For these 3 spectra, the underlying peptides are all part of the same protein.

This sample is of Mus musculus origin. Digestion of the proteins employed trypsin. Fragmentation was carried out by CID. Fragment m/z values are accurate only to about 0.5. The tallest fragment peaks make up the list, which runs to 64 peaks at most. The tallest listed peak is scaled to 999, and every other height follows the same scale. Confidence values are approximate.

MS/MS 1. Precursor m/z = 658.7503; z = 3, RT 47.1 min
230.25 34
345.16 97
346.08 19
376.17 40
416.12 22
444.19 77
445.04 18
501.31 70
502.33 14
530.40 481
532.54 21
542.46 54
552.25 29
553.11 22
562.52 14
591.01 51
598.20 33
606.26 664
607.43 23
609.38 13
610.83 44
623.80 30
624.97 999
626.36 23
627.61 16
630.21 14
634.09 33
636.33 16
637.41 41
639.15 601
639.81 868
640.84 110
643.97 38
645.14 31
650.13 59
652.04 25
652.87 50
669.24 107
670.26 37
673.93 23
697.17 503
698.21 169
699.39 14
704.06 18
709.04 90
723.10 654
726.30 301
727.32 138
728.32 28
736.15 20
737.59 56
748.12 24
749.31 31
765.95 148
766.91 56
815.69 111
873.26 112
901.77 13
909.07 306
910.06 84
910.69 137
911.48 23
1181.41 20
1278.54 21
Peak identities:
345.16,b1
376.17,y1
444.19,b2
445.04,b2 iso1
501.31,b3
502.33,b3 iso1
530.40,y3
542.46,y6++
591.01,y7++
598.20,b4
624.97,b8++
639.81,y8++
652.87,precursor-H2O+++
669.24,a5
697.17,b5
698.21,b5 iso1
723.10,b10++
726.30,y5
727.32,y5 iso1
737.59,y10++
765.95,y11++
815.69,y12++
Best candidate: [TMT6plex]-DVGPVPPK[TMT6plex]PVPGK[TMT6plex] (99%)

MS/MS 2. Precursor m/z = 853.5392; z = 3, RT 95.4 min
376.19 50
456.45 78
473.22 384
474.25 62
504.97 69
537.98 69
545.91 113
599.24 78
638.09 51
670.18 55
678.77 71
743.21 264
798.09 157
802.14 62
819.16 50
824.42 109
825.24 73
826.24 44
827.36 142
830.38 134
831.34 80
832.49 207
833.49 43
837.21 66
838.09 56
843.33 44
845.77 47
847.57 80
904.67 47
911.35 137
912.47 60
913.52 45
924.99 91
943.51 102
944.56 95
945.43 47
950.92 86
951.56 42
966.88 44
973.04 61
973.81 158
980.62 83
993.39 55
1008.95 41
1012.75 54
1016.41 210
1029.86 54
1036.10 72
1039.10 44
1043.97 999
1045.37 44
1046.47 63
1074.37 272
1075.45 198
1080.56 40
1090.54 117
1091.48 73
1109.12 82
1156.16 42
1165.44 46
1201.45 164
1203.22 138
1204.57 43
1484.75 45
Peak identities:
376.19,y1
473.22,y2
474.25,y2 iso1
545.91,y5++
599.24,b3
670.18,b4
743.21,y9++
824.42,y10++
830.38,y3
831.34,y3 iso1
911.35,b6
912.47,b6 iso1
943.51,y4
980.62,y13++
1043.97,b14++
1046.47,a7
1074.37,b7
1075.45,b7 iso1
1090.54,y5
1091.48,y5 iso1
1109.12,y15++
1484.75,y9
Best candidate: [TMT6plex]-LQQAQLYPIAIFIK[TMT6plex]PK[TMT6plex] (99%)

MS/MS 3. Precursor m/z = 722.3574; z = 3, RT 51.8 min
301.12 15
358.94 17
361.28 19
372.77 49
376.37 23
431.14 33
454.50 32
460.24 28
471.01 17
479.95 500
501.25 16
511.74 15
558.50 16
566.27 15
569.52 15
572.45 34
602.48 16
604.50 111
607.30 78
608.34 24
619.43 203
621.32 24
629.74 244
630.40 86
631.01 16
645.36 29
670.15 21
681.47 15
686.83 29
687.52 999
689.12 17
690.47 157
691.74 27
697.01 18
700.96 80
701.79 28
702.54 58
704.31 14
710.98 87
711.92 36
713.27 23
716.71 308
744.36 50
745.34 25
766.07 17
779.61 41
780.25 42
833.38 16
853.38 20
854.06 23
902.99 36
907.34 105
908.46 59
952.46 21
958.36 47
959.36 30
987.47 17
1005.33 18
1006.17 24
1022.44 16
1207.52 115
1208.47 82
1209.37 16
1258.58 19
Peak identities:
460.24,y4
479.95,b6++
501.25,b2
572.45,b8++
604.50,y10++
607.30,y5
608.34,y5 iso1
629.74,b9++
710.98,b10++ or y12++
716.71,precursor-H2O+++
853.38,b12++
902.99,b13++
907.34,y7
908.46,y7 iso1
952.46,b14++
958.36,b6
959.36,b6 iso1
1022.44,y8
1207.52,y10
1208.47,y10 iso1
1258.58,b9
Best candidate: [TMT6plex]-RDNEVDGQDYHFVVSR (99%)

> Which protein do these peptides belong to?
Disks large homolog 3 (Dlg3, P70175).

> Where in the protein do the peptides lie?
DVGPVPPKPVPGK (81-93), RDNEVDGQDYHFVVSR (696-711), LQQAQLYPIAIFIKPK (763-778).

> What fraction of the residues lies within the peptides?
Residue count: 45 covered of 849 total (5%).